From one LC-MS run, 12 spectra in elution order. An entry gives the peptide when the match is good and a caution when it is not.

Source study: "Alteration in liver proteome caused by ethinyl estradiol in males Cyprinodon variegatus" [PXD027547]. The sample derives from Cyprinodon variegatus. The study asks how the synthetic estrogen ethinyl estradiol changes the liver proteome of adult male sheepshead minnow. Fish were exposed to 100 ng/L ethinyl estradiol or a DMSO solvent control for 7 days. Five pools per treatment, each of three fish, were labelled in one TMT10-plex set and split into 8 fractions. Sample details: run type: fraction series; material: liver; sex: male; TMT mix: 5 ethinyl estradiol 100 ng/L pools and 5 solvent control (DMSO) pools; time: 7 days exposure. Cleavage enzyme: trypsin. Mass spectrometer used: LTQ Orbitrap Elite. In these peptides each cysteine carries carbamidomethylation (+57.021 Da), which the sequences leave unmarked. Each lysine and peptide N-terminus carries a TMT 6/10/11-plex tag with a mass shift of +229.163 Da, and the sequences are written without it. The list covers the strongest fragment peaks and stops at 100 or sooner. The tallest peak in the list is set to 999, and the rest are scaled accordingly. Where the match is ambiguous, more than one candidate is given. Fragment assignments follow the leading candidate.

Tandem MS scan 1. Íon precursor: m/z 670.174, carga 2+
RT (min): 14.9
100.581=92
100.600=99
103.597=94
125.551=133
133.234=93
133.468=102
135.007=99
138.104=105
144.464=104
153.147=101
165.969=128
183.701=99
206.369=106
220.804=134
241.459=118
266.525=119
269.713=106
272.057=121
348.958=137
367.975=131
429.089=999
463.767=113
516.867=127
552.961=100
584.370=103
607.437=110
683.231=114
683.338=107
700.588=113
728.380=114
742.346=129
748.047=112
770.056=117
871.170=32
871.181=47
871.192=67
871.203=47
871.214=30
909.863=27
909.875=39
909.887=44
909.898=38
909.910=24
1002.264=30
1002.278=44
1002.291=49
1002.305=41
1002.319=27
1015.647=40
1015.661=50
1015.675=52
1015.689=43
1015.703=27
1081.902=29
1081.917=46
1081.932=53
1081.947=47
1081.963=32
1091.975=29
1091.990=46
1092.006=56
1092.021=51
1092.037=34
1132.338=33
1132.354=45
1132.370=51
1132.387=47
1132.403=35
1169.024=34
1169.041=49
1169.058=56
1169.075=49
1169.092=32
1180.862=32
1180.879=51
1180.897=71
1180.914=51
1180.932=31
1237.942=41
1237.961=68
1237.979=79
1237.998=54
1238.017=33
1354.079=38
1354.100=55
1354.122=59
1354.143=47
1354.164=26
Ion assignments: no ion series assigned
Peptide call: unassigned

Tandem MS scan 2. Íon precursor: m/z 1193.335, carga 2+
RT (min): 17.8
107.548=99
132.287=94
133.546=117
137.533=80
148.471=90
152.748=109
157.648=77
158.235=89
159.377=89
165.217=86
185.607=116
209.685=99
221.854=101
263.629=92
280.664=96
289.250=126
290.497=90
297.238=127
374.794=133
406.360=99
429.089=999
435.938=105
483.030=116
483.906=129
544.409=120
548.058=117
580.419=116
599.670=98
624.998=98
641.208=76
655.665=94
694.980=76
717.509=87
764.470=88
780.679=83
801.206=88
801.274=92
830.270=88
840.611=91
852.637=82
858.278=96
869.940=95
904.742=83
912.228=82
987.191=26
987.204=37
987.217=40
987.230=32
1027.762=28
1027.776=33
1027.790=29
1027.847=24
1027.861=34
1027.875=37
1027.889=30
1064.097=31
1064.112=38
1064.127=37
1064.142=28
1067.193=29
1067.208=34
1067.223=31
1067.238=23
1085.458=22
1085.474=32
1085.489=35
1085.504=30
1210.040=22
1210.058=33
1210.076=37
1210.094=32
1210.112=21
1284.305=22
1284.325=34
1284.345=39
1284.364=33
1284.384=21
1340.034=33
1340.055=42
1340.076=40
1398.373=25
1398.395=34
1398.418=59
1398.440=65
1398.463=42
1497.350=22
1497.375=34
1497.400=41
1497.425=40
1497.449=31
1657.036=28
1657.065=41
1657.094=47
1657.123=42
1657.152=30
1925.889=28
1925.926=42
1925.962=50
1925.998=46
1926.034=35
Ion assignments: no ion series assigned
Peptide call: no reliable match

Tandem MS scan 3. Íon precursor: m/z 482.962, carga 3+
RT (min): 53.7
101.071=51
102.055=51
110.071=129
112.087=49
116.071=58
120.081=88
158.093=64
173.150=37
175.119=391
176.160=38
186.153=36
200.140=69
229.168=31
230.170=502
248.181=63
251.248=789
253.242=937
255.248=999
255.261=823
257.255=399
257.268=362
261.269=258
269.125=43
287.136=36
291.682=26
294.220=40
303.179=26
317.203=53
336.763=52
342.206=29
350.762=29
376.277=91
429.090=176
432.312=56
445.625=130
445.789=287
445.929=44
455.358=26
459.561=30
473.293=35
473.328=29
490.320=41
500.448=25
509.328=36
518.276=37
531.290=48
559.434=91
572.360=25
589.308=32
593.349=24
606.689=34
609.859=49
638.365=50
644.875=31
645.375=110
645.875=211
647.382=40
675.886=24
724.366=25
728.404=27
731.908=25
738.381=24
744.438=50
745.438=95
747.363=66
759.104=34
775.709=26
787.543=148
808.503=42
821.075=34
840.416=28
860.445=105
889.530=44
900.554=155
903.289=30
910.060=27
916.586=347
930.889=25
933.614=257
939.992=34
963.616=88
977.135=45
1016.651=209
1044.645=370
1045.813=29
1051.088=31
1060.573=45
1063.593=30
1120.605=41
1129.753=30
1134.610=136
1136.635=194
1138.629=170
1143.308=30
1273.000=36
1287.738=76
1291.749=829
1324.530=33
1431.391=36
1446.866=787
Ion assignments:
ion	m/z
y1	175.119
y4	531.290
y6	747.363
y7	860.445
b1++	294.220
b2++	350.762
b3	787.543
b4	916.586
b5	1044.645
b6++	572.360
y1-NH3	158.093
y2-NH3	287.136
a1	559.434
a5	1016.651
prec	1446.866
imm(Q)	101.071
imm(E)	102.055
imm(R-NH3)	112.087
intact tag	230.170
Peptide call: KLSEQVER
P(correct): 0.90

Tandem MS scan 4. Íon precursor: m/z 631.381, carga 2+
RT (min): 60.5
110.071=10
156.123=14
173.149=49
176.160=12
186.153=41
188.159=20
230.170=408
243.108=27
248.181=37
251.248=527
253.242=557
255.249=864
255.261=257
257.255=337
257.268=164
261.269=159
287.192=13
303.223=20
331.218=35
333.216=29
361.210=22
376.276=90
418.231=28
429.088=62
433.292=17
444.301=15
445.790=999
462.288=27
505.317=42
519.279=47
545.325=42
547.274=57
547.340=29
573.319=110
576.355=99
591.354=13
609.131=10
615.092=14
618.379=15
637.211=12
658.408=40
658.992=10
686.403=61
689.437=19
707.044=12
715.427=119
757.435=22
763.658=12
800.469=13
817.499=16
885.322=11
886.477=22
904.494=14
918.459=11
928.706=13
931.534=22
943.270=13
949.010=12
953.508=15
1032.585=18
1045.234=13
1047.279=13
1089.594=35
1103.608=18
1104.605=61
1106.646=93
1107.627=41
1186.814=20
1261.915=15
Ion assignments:
ion	m/z
y1	376.276
y2	505.317
y3	576.355
y4	689.437
y5	817.499
y6	931.534
b1	331.218
b3	573.319
b4	686.403
b5	757.435
b6	886.477
y5-NH3	800.469
a1	303.223
a3	545.325
a4	658.408
intact tag	230.170
Peptide call: TNQIAEK
P(correct): 0.85
Other candidates: something else (confidence 0.15)

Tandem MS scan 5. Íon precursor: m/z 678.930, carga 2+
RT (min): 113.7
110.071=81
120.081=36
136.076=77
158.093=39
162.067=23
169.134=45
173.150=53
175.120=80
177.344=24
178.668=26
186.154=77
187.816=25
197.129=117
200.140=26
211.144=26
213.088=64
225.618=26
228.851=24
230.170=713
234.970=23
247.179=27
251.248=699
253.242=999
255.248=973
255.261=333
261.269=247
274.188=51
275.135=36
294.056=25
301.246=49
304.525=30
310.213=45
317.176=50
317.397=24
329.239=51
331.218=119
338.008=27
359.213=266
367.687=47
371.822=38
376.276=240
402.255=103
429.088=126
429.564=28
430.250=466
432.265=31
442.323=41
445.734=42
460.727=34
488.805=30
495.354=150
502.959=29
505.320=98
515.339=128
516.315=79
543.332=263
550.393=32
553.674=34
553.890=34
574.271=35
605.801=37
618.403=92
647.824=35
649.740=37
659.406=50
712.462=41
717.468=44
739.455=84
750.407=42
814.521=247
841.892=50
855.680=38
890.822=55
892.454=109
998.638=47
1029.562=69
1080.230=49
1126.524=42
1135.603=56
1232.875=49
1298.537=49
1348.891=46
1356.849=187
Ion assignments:
ion	m/z
y1	376.276
y2	505.320
y3	618.403
y4	717.468
y5	814.521
y7	998.638
b1	359.213
b2	430.250
b3	543.332
b5	739.455
a1	331.218
a2	402.255
a3	515.339
prec	1356.849
internal-LPV	310.213
intact tag	230.170
Peptide call: EALPVLEK
P(correct): 0.95

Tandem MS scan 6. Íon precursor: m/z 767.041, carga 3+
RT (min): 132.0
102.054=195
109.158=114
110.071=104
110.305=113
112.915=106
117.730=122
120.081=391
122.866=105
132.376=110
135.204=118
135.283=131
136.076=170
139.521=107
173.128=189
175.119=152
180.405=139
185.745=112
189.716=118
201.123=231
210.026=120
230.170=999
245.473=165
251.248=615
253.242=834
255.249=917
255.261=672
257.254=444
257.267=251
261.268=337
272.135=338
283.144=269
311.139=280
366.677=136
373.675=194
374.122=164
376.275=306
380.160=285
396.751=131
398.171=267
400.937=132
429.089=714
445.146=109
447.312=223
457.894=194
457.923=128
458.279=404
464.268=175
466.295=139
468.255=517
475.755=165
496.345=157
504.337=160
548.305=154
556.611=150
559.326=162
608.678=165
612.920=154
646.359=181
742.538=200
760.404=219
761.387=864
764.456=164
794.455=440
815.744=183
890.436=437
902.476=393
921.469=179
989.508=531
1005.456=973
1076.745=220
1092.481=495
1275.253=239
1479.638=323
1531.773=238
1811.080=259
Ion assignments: no ion series assigned
Peptide call: unassigned

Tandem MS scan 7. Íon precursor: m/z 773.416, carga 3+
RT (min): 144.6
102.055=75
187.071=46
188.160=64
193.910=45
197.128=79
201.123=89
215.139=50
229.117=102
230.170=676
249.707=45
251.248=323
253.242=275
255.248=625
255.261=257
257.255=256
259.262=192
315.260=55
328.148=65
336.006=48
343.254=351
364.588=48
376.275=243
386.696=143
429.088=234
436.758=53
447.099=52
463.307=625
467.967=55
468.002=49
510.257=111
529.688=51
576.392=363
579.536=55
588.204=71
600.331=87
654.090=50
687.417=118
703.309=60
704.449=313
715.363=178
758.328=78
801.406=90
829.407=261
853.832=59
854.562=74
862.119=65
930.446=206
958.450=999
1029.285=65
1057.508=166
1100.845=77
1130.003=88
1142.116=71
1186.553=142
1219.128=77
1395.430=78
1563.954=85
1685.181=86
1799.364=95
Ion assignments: no ion series assigned
Peptide call: not identified

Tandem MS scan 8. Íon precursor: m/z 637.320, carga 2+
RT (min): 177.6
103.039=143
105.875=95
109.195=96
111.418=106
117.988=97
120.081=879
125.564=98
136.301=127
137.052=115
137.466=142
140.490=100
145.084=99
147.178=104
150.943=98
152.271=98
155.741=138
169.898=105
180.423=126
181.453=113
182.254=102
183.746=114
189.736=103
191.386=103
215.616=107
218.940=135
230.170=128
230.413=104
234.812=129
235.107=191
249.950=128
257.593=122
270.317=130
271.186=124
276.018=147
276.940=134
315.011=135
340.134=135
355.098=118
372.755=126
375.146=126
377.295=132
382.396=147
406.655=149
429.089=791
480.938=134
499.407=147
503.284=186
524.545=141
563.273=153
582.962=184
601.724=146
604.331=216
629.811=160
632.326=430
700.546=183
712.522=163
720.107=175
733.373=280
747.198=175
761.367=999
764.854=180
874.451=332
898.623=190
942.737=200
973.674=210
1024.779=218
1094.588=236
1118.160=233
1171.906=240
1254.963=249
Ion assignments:
ion	m/z
b2	503.284
b3	632.326
b4	761.367
b5	874.451
y2-H2O	235.107
a3	604.331
a4	733.373
imm(F)	120.081
intact tag	230.170
Peptide call: LCEELFFS
P(correct): 0.40
Other candidates: something else (confidence 0.60)

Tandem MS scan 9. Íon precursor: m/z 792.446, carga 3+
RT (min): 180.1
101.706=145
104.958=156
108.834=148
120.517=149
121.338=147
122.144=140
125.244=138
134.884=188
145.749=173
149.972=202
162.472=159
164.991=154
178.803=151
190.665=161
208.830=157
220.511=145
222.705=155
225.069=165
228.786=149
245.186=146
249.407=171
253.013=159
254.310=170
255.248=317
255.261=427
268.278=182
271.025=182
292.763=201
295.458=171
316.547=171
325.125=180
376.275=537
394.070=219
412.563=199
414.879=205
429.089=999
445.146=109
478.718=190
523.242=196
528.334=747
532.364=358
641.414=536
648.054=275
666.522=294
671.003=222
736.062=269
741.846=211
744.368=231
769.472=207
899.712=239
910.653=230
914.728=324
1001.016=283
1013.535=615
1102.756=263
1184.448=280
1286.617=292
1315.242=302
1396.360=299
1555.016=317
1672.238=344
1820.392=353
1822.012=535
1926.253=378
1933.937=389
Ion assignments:
ion	m/z
y1	376.275
y3	532.364
b4	528.334
b5	641.414
b6	769.472
b8	1013.535
Peptide call: AGAVIQEDISEASMIVGVK
P(correct): 0.80
Other candidates: something else (confidence 0.20)

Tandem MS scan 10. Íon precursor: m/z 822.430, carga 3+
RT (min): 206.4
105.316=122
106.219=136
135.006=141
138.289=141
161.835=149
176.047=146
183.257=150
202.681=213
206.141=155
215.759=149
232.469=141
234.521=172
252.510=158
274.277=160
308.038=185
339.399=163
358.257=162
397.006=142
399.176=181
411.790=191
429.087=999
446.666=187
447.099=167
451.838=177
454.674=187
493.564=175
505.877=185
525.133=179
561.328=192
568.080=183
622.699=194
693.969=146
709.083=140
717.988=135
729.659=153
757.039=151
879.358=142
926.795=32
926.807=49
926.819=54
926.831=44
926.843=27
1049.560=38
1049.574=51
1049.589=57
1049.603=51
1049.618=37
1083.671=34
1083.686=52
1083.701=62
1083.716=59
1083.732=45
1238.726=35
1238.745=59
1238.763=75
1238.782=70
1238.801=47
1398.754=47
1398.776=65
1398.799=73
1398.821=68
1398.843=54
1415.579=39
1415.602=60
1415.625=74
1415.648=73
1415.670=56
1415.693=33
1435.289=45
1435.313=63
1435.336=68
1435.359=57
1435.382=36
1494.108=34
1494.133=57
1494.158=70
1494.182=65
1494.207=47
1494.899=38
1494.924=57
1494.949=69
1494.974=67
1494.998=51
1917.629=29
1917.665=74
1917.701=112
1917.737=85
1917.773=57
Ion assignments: no ion series assigned
Peptide call: unidentified

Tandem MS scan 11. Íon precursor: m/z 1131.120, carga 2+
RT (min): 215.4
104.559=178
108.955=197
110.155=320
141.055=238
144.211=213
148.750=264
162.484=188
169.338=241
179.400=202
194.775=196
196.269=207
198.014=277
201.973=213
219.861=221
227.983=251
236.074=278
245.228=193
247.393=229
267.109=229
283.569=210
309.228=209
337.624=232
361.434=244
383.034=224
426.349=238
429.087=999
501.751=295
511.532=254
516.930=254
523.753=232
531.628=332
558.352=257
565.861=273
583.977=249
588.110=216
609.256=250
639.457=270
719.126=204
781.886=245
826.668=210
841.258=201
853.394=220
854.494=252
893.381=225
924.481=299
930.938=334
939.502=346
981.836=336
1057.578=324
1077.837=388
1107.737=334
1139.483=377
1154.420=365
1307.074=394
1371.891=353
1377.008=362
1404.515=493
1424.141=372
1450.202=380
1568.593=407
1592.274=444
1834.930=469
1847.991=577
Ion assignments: no ion series assigned
Peptide call: no peptide assigned

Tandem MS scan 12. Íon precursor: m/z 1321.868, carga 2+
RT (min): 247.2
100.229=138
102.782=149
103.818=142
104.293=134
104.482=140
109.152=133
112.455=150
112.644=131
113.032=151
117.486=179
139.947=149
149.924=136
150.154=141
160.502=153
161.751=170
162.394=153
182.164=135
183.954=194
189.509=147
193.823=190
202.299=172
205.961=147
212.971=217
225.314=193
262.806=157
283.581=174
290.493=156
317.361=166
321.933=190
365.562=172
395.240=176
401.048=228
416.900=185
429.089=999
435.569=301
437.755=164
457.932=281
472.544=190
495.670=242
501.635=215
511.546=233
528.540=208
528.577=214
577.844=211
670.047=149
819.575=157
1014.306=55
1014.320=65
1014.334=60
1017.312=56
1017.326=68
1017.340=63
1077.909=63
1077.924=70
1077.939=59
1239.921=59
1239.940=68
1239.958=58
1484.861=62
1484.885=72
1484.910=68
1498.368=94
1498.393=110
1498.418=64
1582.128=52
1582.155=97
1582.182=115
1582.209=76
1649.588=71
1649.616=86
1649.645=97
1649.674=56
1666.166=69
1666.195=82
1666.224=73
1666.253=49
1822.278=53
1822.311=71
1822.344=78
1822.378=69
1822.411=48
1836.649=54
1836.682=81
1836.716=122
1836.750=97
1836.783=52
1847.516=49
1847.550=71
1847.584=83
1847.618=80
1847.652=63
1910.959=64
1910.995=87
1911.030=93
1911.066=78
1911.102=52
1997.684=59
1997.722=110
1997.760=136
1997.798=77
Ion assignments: no ion series assigned
Peptide call: unknown